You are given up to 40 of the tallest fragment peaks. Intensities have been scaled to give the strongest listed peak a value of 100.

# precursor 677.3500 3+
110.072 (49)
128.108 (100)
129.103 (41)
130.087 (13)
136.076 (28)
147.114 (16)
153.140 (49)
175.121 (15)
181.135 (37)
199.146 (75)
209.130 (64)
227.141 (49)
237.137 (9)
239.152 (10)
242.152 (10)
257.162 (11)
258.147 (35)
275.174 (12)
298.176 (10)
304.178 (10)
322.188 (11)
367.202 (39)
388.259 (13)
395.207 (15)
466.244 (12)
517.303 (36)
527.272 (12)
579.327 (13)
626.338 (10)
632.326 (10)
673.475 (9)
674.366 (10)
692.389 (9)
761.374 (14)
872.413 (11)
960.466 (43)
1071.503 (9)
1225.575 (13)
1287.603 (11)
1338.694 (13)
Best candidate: [+42.0106]-LAASVHALHQAQEDELQK
Conf.: firm
Close rivals: none found
Error: +2.6 ppm
Matched intensity: 80%
Source protein: Arf-GAP with SH3 domain, ANK repeat and PH domain-containing protein 3 (ASAP3, Q8TDY4)
Residues: 243-260
Taxon: Homo sapiens
Residues the ladder does not order: L1-A2, S4-A7, H9-Q10, A11-Q12
Interpreted peaks: immonium H = 110.07, a1 = 128.11, y1-H2O = 129.10, y1-NH3 = 130.09, y1 = 147.11, a2 = 199.15, b2-H2O = 209.13, b2 = 227.14, VH internal = 237.14, LQ internal = 242.15, y2-H2O = 257.16, y2-NH3 = 258.15, y2 = 275.17, b3 = 298.18, HAL internal = 322.19, b4-H2O = 367.20, y3 = 388.26, ASVH internal = 395.21, y4 = 517.30, b10-NH3^2+ = 527.27, b12-H2O^2+ = 626.34, y5 = 632.33, b7-H2O = 674.37, b7 = 692.39, y6 = 761.37, y7-NH3 = 872.41, y8 = 960.47, y9-NH3 = 1071.50, y10 = 1225.58, y11 = 1338.69

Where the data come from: Sample from Homo sapiens. Protein digestion was performed with trypsin. MS2 fragmentation method: HCD.